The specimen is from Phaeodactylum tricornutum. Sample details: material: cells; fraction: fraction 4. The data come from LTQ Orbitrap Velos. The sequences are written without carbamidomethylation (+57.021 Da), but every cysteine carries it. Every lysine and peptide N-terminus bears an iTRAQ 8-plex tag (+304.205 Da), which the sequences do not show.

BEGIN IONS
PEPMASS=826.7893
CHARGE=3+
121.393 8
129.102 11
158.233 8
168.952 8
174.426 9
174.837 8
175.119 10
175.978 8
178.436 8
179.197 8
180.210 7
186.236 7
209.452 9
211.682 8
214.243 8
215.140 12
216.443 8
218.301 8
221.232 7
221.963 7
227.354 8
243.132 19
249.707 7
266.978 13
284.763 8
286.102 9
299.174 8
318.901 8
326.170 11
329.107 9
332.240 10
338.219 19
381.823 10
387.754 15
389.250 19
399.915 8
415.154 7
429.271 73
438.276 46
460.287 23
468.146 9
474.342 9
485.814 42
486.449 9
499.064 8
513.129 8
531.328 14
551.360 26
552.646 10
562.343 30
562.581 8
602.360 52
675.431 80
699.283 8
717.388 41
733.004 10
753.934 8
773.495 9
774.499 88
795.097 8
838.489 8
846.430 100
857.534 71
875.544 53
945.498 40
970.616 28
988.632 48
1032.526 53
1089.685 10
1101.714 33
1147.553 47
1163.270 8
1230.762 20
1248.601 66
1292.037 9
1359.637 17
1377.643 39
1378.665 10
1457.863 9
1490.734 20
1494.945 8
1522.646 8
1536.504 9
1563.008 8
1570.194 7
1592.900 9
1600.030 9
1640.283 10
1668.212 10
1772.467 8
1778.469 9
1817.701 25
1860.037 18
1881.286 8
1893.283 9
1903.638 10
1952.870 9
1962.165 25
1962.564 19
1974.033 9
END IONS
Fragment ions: 175.119 y1, 389.250 y3, 460.287 y4, 531.328 y5, 602.360 y6, 717.388 y7, 846.430 y8, 945.498 y9, 1032.526 y10, 1147.553 y11, 1248.601 y12, 1377.643 y13, 1490.734 y14, 562.343 b3, 675.431 b4, 774.499 b5, 875.544 b6, 988.632 b7, 1101.714 b8, 1230.762 b9, 1359.637 y13-H2O, 857.534 b6-H2O, 970.616 b7-H2O, 215.140 internal-TL, 243.132 internal-LE, 1378.665 y13 isotope
Possible peptides: {"GSILVTLLETDSVEDAAATIR": "99%"}
Mods: only the fixed ones | Error: -2.9 ppm | Cleavages seen: 17 of 20 | Observed mass: 2477.346 Da | Order not fixed by the main ion series: G1-I3, T19-I20